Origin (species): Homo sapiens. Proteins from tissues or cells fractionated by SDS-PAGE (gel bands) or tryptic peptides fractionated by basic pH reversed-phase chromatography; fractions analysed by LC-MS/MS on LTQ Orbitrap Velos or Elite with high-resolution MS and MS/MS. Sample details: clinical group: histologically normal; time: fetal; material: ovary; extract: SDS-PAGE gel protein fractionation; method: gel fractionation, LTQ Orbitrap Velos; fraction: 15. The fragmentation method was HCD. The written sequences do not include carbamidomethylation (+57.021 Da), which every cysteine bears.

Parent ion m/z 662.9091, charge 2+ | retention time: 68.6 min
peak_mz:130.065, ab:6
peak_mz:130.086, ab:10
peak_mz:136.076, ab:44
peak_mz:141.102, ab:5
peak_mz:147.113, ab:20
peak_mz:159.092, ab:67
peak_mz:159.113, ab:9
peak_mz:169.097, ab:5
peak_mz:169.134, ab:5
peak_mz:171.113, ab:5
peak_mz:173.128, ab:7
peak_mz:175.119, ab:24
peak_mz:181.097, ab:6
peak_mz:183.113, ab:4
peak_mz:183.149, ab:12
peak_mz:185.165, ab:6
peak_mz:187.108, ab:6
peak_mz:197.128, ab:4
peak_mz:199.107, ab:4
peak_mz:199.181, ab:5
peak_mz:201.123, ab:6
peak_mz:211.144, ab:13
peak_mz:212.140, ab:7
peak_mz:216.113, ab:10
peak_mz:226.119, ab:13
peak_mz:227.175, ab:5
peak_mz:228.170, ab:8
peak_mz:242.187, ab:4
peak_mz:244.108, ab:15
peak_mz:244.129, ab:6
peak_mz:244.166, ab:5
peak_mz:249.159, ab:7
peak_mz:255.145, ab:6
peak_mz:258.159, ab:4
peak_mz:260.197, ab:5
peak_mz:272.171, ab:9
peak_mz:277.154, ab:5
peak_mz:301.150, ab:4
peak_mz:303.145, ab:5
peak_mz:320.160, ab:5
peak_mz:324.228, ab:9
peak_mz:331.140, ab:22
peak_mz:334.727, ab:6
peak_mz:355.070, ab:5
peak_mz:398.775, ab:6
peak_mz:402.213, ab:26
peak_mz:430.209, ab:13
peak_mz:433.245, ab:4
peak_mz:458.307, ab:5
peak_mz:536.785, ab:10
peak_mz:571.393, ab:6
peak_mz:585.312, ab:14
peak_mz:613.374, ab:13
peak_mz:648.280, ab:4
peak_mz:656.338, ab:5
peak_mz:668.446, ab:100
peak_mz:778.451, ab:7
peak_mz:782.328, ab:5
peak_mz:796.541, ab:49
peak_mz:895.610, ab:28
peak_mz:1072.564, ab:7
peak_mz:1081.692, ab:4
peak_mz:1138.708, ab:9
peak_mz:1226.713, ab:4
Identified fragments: 159.09 (imm. W); 159.11 (a2); 169.10 (b2-H2O); 171.11 (internal IG); 175.12 (y1); 183.15 (internal PI-CO); 187.11 (b2); 199.18 (internal II-CO); 211.14 (internal PI); 216.11 (internal GW-CO); 226.12 (b3-H2O); 227.18 (internal II); 228.17 (internal VK); 244.11 (internal GW); 244.13 (b3); 324.23 (internal PII); 331.14 (internal SGW); 334.73 (y6^2+); 398.78 (y7^2+); 402.21 (a4); 430.21 (b4); 458.31 (y4); 571.39 (y5); 613.37 (y11^2+); 668.45 (y6); 796.54 (y7); 895.61 (y8); 1081.69 (y9); 1138.71 (y10)
Match: VSGWVKPIIIGR
Probability: 99%
Chemical formula: C63H105N17O14; Bond coverage: 9 of 11; Source protein: Isocitrate dehydrogenase [NADP] cytoplasmic (IDH1, O75874); Organism: Homo sapiens; Neutral mass: 1323.804 Da